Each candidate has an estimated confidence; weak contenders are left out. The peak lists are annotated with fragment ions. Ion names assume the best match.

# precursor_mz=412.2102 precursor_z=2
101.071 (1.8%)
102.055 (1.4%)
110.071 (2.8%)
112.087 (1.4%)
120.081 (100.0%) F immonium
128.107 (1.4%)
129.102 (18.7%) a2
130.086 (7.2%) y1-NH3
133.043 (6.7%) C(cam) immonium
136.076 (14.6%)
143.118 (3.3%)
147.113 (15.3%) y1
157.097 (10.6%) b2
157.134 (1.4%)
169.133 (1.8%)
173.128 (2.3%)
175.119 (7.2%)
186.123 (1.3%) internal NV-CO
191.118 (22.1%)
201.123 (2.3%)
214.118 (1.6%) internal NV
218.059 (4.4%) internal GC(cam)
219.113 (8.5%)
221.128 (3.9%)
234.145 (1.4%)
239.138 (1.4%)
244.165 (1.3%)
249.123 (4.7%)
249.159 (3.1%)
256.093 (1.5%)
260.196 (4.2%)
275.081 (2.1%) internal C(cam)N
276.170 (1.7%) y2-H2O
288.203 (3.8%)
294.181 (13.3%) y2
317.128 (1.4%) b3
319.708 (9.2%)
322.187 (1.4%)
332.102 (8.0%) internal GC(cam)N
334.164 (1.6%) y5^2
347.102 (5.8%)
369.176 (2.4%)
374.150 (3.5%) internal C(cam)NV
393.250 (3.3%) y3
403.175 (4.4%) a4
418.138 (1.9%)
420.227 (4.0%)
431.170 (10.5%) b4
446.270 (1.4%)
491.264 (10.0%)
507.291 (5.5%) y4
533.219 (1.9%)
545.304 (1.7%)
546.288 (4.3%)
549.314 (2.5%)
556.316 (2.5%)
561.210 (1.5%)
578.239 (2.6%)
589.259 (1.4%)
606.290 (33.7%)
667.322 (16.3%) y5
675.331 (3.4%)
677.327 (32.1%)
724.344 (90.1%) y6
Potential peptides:
  VGC(cam)NVFK: confident
Formula: C36H58N10O10S; Matched intensity: 60%; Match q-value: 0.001; Order not fixed by the main ion series: none

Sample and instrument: The specimen is from Nicotiana benthamiana. The sample: material: leaf nuclear fractions and isolated Cajal bodies; extract: fluorescence-activated sorted nuclei and particles, crosslink reversed; method: label-free, Orbitrap Exploris 480, top20 HCD; pooled peak list. Digestion protease: trypsin. Charge deconvolution was applied to those fragments whose charge was readable.